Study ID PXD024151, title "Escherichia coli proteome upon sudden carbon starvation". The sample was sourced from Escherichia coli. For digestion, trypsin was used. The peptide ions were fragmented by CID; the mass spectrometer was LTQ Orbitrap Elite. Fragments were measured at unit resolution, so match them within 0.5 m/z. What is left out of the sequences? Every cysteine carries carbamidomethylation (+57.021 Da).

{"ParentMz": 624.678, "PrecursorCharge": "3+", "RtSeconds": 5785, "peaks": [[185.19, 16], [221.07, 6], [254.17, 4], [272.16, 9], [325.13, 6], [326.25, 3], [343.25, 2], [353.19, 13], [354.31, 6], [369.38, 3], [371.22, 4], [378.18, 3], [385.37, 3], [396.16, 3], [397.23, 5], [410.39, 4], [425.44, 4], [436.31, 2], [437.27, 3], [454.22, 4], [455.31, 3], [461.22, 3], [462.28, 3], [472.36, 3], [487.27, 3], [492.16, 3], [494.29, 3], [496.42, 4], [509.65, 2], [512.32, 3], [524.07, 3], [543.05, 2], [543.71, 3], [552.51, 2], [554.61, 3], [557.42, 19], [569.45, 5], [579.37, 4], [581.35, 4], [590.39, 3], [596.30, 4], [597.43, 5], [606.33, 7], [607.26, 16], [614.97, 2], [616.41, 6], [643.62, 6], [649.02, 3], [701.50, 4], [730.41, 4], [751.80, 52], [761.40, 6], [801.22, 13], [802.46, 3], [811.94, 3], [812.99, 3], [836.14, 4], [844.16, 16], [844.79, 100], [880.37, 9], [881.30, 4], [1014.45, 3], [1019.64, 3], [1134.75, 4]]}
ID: LASVTDAENIKNQVLEK (confidence 0.99)
Modifications: none
Calculated monoisotopic mass: 1871.0000 Da
Matched intensity: 56%
Backbone bonds with an ion: 9 of 16
From protein: Uncharacterized protein YjjA (yjjA, P18390)
Position in protein: 87-103
Measured neutral mass: 1871.012 Da
Residues whose order the peaks leave open: A7-I10, Q13-K17
Fragment assignments: 616.41 (y(5)) | 730.41 (y(6) +N) | 643.62 (y(11)++) | 751.80 (y(13)++ +TD) | 801.22 (y(14)++ +V) | 844.79 (y(15)++ +S) | 880.37 (y(16)++ +A) | 185.19 (b(2) +LA) | 272.16 (b(3) +S) | 472.36 (b(5) +VT) | 1014.45 (b(10)) | 557.42 (y(15)-H2O+++) | 254.17 (b(3)-H2O) | 353.19 (b(4)-H2O)